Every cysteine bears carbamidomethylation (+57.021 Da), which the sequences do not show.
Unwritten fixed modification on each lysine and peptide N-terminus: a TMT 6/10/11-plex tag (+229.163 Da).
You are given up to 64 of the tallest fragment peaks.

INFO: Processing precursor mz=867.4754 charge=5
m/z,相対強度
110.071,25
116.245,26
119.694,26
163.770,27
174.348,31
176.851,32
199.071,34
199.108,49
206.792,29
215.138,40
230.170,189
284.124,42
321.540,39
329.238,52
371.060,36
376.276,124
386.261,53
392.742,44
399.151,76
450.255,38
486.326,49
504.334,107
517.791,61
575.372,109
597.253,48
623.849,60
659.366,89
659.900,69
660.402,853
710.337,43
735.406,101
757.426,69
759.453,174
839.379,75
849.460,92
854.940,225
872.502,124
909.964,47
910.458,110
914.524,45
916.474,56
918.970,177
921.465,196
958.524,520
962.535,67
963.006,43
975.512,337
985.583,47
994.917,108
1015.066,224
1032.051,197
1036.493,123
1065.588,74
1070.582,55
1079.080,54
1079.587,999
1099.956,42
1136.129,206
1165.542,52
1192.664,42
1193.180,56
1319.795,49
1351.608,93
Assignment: VYVEELKPTPEGDLEILLQKWEN[Deamidated]GECAQK
Confidence: 0.99
Alternatives: n/a
Modified residues: deamidation on N23; Elemental formula: C184[13C]16H318N40[15N]4O59S; Theoretical neutral mass: 4332.3375 Da; Mass error: +0.7 ppm; Share of listed intensity explained: 82%; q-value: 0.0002; Organism: Bos taurus; Measured neutral mass: 4332.341 Da
Ion assignments: 199.108 (int. PT), 230.170 (whole tag), 284.124 (int. PEG), 329.238 (b1), 376.276 (y1), 399.151 (int. PEGD), 486.326 (y2-18), 504.334 (y2), 575.372 (y3), 597.253 (int. PTPEGD), 660.402 (b7(2+)), 735.406 (y4), 759.453 (b9(2+)), 849.460 (b5), 854.940 (y10(2+)), 872.502 (b11(2+)), 909.964 (y11-18(2+)), 910.458 (y11-17(2+)), 918.970 (y11(2+)), 921.465 (y6), 958.524 (b13(2+)), 962.535 (b6), 975.512 (y12(2+)), 994.917 (b20(3+)), 1015.066 (b14(2+)), 1032.051 (y13(2+)), 1036.493 (y7), 1070.582 (b15-18(2+)), 1079.587 (b15(2+)), 1099.956 (b22(3+)), 1136.129 (b16(2+)), 1165.542 (y8), 1192.664 (b17(2+)), 1319.795 (b7), 1351.608 (y9)

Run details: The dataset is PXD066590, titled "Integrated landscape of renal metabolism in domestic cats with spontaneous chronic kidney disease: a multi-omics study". Species sampled: Felis catus. Sample conditions: material: kidney medulla. Proteins were digested with trypsin. Instrument used: Orbitrap Fusion Lumos.